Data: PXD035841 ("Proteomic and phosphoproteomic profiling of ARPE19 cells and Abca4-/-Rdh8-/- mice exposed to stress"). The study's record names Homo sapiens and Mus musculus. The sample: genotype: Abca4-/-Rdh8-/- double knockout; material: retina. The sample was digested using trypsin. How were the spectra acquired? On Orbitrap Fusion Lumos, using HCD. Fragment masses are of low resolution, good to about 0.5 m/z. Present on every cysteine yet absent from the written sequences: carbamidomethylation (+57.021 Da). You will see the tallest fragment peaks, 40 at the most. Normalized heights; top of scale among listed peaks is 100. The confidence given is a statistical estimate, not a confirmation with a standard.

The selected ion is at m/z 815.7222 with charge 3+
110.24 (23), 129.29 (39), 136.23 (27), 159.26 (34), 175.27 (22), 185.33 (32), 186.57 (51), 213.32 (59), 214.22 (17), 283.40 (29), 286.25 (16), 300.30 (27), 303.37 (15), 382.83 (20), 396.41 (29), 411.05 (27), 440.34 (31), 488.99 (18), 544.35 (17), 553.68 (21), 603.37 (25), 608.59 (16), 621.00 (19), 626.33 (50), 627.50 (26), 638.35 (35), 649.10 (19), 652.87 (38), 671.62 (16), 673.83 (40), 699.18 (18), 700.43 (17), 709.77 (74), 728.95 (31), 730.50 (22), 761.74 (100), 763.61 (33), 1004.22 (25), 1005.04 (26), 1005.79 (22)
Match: YPGDHELLWEVEGVGHWHQR with an M+1 precursor, 60%
Measured neutral mass: 2444.145 Da (M+1 peak)
Peak annotations: imm. H = 110.24, imm. Y = 136.23, imm. W = 159.26, y1 = 175.27, b3-H2O = 300.30, y2 = 303.37, y6++ = 411.05, y3 = 440.34, y8++ = 488.99, y9++ = 553.68, b10++ = 621.00, y4 = 626.33, y4 isotope = 627.50, y16+++ = 671.62, b6 = 699.18, y17+++ = 709.77, y18+++ = 728.95, b13++ or y5 = 763.61